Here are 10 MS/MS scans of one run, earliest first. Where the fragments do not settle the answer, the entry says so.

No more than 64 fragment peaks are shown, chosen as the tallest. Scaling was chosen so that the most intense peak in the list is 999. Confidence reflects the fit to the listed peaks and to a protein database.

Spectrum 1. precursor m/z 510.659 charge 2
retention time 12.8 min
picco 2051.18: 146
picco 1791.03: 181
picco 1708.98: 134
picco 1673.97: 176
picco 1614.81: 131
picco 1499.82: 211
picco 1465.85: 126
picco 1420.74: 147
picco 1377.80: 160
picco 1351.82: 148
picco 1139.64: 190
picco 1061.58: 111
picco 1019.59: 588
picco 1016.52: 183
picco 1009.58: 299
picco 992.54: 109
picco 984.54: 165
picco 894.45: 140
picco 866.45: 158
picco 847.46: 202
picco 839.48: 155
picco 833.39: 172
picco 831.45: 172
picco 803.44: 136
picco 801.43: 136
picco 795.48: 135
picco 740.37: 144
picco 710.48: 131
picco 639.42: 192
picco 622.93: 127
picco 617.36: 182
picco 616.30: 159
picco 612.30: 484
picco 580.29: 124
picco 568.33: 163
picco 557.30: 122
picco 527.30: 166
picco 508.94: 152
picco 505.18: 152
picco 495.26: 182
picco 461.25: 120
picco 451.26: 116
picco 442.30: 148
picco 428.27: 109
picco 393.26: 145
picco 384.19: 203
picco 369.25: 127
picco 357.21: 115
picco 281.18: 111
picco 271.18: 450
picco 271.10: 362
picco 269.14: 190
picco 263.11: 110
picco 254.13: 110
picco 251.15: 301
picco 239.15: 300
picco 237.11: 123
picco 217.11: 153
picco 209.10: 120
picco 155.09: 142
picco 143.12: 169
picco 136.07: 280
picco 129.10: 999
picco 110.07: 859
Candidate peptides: unassigned

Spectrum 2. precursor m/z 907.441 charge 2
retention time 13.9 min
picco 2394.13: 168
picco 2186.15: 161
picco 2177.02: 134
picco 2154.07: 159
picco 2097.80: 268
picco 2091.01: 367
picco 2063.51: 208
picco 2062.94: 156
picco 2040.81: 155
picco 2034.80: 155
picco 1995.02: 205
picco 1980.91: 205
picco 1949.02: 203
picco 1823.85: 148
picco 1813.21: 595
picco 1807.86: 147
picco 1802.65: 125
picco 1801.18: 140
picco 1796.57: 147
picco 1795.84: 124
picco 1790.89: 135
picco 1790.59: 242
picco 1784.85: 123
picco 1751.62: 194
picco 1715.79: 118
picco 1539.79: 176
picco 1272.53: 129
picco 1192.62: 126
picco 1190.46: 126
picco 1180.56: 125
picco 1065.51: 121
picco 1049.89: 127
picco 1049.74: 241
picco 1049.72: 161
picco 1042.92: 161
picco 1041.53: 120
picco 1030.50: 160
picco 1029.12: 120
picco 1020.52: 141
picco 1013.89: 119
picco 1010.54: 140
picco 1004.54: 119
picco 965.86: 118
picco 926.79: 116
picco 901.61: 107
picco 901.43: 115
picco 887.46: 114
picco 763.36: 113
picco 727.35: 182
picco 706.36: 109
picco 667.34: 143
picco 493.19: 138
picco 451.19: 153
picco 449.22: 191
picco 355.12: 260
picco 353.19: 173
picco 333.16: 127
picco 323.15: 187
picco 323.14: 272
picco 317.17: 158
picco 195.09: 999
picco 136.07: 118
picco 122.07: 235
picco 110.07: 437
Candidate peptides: unassigned

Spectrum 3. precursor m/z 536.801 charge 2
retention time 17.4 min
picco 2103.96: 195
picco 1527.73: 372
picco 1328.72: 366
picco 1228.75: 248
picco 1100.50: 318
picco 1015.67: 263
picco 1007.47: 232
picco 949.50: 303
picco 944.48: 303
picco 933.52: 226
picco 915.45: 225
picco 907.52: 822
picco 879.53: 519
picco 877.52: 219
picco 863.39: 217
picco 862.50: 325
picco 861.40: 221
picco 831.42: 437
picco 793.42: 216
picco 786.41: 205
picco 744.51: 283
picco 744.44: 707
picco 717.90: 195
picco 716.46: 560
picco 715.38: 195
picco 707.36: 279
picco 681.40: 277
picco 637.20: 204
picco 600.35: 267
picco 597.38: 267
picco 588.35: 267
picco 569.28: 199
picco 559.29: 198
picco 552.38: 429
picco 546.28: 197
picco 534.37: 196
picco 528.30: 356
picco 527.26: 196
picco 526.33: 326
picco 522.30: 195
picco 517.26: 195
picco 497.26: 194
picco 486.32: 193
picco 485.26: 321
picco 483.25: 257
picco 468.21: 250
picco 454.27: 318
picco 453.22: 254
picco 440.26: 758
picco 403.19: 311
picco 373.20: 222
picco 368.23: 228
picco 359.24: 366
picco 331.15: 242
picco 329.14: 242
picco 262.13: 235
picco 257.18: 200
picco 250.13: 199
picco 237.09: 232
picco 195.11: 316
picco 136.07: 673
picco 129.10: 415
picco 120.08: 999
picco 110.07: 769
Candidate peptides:
1) KIRQAFYF, 0.90
Intensity explained: 18%
Protein's organism: Homo sapiens
Peak assignments: y(2) (329.14); b(7)^2 (454.27); b(5) (597.38); a(6) (716.46); b(6) (744.44); y(6) (831.42); b(7) (907.52); y(7) (944.48)

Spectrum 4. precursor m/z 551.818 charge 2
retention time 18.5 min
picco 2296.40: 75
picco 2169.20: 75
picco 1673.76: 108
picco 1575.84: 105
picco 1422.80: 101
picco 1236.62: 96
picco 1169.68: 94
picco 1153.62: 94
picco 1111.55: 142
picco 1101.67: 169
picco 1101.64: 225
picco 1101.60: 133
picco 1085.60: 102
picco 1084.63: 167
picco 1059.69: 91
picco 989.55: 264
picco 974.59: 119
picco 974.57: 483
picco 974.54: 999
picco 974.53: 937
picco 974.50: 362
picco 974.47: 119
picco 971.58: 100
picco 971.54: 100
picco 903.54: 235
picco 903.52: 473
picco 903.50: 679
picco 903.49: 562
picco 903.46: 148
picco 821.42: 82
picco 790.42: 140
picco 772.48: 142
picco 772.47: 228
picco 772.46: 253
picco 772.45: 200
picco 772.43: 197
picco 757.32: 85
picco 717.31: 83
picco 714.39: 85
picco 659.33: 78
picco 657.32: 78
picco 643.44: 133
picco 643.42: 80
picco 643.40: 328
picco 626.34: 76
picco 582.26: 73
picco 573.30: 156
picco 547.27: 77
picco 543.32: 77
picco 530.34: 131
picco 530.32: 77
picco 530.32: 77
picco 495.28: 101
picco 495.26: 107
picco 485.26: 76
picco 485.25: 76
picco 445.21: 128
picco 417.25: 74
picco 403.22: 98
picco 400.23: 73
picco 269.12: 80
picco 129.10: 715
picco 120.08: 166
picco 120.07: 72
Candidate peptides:
1) KAMELIREL, 0.99
Intensity explained: 18%
Protein's organism: Homo sapiens
Peak assignments: y(4) (530.32); b(5) (573.30); y(5) (643.42); y(6) (772.45); y(7) (903.50); b(8) (971.54); y(8) (974.53)

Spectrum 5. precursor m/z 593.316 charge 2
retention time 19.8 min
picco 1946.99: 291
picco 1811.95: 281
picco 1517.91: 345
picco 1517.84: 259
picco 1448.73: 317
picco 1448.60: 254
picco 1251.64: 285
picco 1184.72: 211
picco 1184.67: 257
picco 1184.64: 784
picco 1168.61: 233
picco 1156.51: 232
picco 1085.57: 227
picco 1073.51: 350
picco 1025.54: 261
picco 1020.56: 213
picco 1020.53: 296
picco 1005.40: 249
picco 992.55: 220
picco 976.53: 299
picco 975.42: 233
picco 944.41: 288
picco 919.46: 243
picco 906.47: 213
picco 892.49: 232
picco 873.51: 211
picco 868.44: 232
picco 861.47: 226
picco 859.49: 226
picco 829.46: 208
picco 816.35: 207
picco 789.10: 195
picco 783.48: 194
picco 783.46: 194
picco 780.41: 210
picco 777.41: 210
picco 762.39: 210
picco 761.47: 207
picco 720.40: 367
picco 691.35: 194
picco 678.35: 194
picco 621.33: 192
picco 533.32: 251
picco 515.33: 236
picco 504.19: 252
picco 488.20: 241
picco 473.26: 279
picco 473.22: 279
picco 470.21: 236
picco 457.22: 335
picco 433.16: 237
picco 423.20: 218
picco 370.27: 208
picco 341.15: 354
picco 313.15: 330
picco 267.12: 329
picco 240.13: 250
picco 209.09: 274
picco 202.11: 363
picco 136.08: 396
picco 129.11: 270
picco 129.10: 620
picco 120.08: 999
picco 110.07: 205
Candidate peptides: unknown

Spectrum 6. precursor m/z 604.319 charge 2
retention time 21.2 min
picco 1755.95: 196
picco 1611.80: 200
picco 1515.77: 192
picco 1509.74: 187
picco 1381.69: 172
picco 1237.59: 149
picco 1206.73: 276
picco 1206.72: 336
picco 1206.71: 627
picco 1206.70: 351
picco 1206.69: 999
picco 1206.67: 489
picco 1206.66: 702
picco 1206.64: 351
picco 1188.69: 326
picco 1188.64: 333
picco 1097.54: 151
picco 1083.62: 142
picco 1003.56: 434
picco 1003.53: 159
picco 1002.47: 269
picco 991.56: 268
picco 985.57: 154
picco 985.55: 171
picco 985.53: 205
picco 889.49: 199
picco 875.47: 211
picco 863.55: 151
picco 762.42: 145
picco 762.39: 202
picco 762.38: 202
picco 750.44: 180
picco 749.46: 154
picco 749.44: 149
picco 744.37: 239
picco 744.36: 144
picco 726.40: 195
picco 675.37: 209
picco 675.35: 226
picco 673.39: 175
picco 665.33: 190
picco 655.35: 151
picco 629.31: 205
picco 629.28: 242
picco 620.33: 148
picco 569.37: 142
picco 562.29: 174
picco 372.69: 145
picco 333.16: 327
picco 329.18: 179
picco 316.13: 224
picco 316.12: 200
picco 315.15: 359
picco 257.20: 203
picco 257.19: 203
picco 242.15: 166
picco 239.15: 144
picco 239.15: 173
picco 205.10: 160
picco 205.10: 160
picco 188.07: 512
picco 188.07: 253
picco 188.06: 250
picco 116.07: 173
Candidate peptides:
1) KWMKTSLQW, 0.55
2) TTKGSSISIQW, 0.30
The evidence is split between these peptides.
Peak assignments, assuming the first: y(1) (205.10); y(2)-NH3 (316.13); b(5)-H2O^2 (329.18); y(2) (333.16); b(6)-H2O^2 (372.69); b(5) (675.37); b(6)-H2O (744.37); b(6) (762.39); y(6) (762.42); b(7) (875.47); b(8)-H2O (985.53); b(8) (1003.53)

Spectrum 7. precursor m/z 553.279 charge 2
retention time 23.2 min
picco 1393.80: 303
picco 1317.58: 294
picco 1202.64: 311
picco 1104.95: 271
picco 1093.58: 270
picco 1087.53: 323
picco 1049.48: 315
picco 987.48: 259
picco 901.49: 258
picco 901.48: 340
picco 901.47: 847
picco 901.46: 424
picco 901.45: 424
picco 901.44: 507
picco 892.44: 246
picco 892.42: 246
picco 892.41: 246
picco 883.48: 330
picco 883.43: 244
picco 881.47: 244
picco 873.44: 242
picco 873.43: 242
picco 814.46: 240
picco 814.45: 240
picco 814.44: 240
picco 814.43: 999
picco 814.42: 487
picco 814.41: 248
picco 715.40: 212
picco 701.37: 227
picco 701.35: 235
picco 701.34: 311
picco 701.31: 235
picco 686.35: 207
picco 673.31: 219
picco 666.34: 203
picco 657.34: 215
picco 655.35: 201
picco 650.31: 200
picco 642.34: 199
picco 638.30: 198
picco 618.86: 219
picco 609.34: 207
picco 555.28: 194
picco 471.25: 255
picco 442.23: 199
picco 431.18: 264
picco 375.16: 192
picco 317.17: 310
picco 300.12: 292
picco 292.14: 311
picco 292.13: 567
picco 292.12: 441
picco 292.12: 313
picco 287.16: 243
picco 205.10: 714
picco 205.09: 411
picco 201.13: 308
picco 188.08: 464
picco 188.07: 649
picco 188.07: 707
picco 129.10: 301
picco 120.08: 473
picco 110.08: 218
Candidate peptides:
1) KSQDLELSW, 0.70
Peak assignments: y(1) (205.10); y(2) (292.13); b(8)-H2O^2 (442.23); b(5)-NH3 (555.28); b(6) (701.35); b(7) (814.43); b(8) (901.47)

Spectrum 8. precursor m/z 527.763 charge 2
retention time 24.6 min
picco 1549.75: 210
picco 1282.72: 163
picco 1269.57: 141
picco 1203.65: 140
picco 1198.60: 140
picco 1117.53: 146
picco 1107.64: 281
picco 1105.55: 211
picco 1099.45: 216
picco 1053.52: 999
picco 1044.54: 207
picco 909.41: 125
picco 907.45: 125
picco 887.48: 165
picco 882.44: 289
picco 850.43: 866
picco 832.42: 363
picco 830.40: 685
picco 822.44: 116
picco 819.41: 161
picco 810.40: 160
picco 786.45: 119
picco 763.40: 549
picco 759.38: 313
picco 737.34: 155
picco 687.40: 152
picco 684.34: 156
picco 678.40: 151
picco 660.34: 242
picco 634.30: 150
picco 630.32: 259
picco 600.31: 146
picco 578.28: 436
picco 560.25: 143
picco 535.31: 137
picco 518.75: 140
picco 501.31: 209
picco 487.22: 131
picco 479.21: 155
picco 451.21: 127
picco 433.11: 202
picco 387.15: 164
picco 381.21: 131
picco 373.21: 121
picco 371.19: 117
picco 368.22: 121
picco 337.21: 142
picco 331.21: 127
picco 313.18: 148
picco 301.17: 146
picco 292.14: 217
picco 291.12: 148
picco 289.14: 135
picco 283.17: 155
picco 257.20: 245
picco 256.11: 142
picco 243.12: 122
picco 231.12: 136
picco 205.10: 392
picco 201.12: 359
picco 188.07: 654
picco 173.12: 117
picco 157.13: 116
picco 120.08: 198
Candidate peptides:
1) TAKISDFSW, 0.75
Peak assignments: imm F (120.08); y(1) (205.10); b(3)-H2O (283.17); b(5) (501.31); parent-H2O^2 (518.75); b(7) (763.40); a(8) (822.44); b(8)-H2O (832.42); b(8) (850.43); y(7) (882.44)

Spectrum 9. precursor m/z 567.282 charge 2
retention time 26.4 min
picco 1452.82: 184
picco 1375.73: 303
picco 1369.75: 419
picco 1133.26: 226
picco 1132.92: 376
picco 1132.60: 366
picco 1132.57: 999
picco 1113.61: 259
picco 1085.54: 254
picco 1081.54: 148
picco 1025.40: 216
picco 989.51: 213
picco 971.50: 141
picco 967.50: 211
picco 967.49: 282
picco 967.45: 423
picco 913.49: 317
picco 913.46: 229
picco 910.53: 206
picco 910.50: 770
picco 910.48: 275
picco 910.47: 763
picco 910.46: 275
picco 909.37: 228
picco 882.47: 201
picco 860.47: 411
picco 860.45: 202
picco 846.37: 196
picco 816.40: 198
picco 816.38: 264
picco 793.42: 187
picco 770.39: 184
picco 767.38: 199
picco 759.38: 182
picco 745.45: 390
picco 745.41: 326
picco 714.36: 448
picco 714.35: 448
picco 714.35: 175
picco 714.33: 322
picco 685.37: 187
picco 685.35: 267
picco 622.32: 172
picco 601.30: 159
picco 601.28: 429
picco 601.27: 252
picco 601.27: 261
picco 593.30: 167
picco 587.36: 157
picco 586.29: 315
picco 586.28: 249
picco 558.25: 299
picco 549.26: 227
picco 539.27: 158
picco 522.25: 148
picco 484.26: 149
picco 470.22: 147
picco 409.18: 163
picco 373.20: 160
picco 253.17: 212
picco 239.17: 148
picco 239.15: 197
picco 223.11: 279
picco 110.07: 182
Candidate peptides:
1) GSEDGTLRLW, 0.90
Intensity explained: 9%
Protein's organism: Homo sapiens
Peak assignments: y(4) (587.36); y(6) (745.45); b(8) (816.38); y(7) (860.47); y(8)-H2O (971.50); y(8) (989.51)

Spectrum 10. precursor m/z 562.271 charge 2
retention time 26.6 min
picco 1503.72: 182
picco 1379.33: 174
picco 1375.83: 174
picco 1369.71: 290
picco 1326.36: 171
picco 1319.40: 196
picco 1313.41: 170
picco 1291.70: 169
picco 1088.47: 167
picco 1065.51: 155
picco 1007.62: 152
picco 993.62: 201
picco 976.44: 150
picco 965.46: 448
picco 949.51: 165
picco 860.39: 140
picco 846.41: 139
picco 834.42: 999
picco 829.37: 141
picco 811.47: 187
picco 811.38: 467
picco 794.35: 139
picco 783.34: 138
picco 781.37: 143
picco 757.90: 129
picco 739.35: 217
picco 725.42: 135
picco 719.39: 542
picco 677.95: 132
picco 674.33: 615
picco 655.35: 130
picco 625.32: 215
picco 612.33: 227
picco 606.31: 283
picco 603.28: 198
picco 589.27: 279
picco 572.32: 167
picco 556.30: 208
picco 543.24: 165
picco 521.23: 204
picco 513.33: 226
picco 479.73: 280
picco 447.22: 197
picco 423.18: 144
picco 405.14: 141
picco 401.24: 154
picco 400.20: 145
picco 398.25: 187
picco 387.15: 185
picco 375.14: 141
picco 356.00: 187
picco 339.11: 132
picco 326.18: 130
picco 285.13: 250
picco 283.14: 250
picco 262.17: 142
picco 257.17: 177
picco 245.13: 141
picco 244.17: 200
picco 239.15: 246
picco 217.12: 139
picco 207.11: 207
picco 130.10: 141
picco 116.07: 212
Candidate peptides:
1) GTMDIRHFF, 0.99
Intensity explained: 29%
Protein's organism: Homo sapiens
Peak assignments: b(4) (405.14); b(8)^2 (479.73); y(4) (606.31); b(6) (674.33); y(5) (719.39); b(7)-NH3 (794.35); b(7) (811.38); y(6) (834.42); y(7) (965.46)

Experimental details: The sample under study is from Homo sapiens. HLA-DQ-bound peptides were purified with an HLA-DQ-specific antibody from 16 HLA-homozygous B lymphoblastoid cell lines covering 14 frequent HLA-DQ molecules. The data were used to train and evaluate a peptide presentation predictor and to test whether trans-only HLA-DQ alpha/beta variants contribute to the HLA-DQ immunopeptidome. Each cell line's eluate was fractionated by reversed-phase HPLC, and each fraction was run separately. Sample conditions: run type: fraction series; strain: IHW09052; material: HLA-homozygous B lymphoblastoid cells; medium: RPMI with 15% fetal bovine serum and sodium pyruvate; extract: HLA-DQ-bound peptides (SPVL3 antibody affinity eluate); fraction: RP-HPLC fraction 22. The samples were not digested with a protease. Measured on TripleTOF 5600.